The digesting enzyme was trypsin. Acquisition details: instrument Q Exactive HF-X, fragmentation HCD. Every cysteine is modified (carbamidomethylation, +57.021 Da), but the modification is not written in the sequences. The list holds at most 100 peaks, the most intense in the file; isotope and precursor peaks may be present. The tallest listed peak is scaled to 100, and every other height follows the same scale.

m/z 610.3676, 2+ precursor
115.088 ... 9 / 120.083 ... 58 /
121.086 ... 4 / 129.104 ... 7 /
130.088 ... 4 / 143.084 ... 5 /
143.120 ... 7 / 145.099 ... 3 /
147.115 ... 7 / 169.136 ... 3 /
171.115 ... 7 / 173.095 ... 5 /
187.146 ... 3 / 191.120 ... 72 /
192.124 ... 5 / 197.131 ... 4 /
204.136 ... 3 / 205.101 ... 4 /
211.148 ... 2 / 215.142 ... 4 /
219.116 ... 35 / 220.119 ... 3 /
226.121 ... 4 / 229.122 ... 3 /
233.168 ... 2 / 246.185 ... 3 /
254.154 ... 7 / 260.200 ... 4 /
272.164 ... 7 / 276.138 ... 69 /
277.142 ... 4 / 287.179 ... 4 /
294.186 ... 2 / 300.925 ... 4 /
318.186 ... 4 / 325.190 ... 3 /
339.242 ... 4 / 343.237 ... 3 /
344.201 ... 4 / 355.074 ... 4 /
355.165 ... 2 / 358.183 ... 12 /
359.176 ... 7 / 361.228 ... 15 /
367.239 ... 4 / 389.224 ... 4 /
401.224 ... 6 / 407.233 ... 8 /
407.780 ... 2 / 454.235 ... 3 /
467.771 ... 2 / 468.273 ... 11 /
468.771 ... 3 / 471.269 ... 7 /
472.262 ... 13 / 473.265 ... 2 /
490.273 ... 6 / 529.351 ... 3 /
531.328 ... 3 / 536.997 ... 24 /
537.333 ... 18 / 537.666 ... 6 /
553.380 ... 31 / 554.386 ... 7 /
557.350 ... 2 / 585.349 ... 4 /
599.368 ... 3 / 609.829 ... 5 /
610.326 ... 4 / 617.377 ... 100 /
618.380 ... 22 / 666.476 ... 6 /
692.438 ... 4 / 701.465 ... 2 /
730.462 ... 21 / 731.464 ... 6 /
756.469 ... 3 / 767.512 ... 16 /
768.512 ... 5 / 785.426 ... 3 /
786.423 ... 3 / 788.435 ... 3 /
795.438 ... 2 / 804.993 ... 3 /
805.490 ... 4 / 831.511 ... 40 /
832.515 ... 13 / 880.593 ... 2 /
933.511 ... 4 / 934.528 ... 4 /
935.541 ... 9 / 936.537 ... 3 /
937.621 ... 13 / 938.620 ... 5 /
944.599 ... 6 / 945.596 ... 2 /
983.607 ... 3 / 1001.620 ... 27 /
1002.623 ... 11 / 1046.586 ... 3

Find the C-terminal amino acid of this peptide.
Lysine, K.

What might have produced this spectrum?
AFGLTIPLM(ox)LK
How sure: 99%
Other possibilities: none

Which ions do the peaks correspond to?
ion	m/z
y1	147.12
y2	260.20
y3	407.23
y5	617.38
y6	730.46
y7	831.51
y8	944.60
y9	1001.62
b2	219.12
b3	276.14
b4	389.22
b5	490.27
y1-H2O	129.10
y1-NH3	130.09
y3-CH4SO	343.24
y5-CH4SO	553.38
y7-CH4SO	767.51
y8-CH4SO	880.59
y9-CH4SO	937.62
y9-H2O	983.61
b5-H2O	472.26
b6-H2O	585.35
a2	191.12
a4	361.23
internal-GL-CO	143.12
internal-GL	171.12
internal-LT-CO	187.15
internal-LT-H2O	197.13
internal-FG	205.10
internal-IP	211.15
internal-LT	215.14
internal-GLT-H2O	254.15
internal-GLT	272.16
internal-FGL	318.19
internal-PLM(ox)	358.18
internal-IPLM(ox)	471.27
imm(F)	120.08
imm(F) iso1	121.09
a2 iso1	192.12
b2 iso1	220.12
b3 iso1	277.14
b5-H2O iso1	473.27
y5-CH4SO iso1	554.39
y5 iso1	618.38
y6 iso1	731.46
y7-CH4SO iso1	768.51
y7 iso1	832.52
y9-CH4SO iso1	938.62
y8 iso1	945.60
y9 iso1	1002.62

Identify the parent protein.
Tyrosine--tRNA ligase (tyrS, A0A2R8A3N8, Carnobacterium divergens), residues 215 to 225 (not unique: other genes encoding it, 2).

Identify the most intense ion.
The peak at m/z 617.377 is the ion y5, which here means the last 5 residues (PLMLK), charge 1+.

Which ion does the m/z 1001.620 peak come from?
At m/z 1001.620: y9, corresponding to the last 9 residues (GLTIPLMLK), charge 1+.

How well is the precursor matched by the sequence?
Error +13.1 ppm vs. calculated m/z 610.3596.